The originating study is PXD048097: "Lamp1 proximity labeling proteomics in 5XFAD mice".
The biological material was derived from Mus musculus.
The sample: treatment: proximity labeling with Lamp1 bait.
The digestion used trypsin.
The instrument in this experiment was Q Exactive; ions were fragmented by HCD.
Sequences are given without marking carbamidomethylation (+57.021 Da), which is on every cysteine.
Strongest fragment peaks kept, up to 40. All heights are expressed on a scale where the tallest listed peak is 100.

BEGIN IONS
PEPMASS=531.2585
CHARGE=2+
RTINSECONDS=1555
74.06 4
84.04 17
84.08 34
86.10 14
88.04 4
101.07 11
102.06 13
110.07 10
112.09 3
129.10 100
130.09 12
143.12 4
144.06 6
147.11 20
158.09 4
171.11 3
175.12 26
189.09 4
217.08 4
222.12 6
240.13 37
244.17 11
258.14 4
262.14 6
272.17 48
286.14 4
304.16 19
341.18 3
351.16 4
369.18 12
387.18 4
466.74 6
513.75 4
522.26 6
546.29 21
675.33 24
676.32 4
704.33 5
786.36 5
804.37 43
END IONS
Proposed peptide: EKEELEER, probability 99%
Mods: none | Calculated monoisotopic mass: 1060.5037 Da | Intensity explained: 51% | Backbone bonds with an ion: 6 of 7 | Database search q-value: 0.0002 | Organism: Mus musculus | Residues whose order the peaks leave open: L5-E6
Fragment ions: 84.04 -> imm E-H2O; 84.08 -> imm K-NH3; 86.10 -> imm L/I; 102.06 -> a1+; 112.09 -> imm R-NH3; 158.09 -> y1-NH3+; 175.12 -> y1+; 240.13 -> b2-H2O+; 258.14 -> b2+; 304.16 -> y2+; 369.18 -> b3-H2O+; 387.18 -> b3+; 466.74 -> y7++; 522.26 -> prec-H2O++; 546.29 -> y4+; 675.33 -> y5+; 786.36 -> y6-H2O+; 804.37 -> y6+